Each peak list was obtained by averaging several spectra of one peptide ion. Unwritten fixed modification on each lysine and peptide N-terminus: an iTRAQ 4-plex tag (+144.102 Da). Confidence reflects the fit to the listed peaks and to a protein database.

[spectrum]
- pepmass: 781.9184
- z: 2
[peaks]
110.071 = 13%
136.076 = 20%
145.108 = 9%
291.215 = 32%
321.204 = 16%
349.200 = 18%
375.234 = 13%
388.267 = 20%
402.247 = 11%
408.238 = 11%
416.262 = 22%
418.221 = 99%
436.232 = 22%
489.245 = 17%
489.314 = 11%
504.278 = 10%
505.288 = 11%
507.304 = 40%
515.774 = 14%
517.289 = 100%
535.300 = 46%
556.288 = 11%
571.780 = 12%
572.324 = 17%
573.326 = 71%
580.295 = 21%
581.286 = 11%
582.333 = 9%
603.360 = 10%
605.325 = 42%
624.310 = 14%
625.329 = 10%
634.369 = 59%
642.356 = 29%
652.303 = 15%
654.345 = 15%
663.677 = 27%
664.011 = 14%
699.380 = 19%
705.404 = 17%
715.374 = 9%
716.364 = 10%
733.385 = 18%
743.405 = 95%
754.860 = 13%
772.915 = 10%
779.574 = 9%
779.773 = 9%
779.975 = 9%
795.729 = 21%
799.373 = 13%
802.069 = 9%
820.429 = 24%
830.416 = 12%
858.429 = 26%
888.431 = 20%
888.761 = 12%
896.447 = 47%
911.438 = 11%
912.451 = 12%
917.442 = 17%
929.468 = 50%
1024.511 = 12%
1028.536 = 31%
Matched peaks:
ion	m/z
y3	416.26
y5	642.36
y6	743.41
y7	858.43
y8	929.47
y9	1028.54
b2	349.20
b3	436.23
b4	535.30
b5	634.37
b6	705.40
b7	820.43
y5-NH3	625.33
b3-H2O	418.22
b4-H2O	517.29
a2	321.20
a3	408.24
a4	507.30
parent-H2O 2+	772.92
cleaved tag	145.11
Likeliest peptide: GFSVVADTPELQR, near certain, 99%
Modifications: only the fixed ones | Explained intensity: 50%

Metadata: Sample: Plasmodium falciparum. Peptides were fragmented with HCD.